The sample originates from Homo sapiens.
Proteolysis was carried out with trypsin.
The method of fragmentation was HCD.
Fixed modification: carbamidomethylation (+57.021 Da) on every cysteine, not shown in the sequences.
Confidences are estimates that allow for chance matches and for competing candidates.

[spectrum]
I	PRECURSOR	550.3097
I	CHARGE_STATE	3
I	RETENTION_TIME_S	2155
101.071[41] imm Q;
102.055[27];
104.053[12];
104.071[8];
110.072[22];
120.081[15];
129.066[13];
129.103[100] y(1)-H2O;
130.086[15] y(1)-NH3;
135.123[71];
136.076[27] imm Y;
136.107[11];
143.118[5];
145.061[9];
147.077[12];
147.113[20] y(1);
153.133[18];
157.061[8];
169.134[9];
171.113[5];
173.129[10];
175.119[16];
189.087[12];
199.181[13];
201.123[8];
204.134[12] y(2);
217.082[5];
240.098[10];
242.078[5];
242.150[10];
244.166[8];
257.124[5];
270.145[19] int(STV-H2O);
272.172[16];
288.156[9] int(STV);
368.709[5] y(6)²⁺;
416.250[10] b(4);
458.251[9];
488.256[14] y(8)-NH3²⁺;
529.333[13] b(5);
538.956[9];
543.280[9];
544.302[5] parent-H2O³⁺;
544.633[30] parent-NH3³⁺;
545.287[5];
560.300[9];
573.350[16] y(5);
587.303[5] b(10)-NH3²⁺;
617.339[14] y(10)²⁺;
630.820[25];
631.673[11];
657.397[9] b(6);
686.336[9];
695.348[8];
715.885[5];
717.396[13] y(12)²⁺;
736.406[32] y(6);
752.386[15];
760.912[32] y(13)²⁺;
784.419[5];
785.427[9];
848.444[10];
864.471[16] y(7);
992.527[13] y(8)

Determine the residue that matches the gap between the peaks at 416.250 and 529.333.
Gap of 113.083 observed, consistent with residue mass 113.084 for leucine or isoleucine (L/I).

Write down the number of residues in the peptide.
It has 14 residues.

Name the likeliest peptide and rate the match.
KSTVLQQQYNRVGK - 0.99

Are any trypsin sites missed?
2 left uncut: after K1 and R11.

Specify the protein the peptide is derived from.
Talin-1 (TLN1, Q9Y490), residues 428 to 441.

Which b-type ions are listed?
b4, b5 and b6.

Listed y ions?
y1, y2, y5, y6, y7, y8, y10, y12 and y13.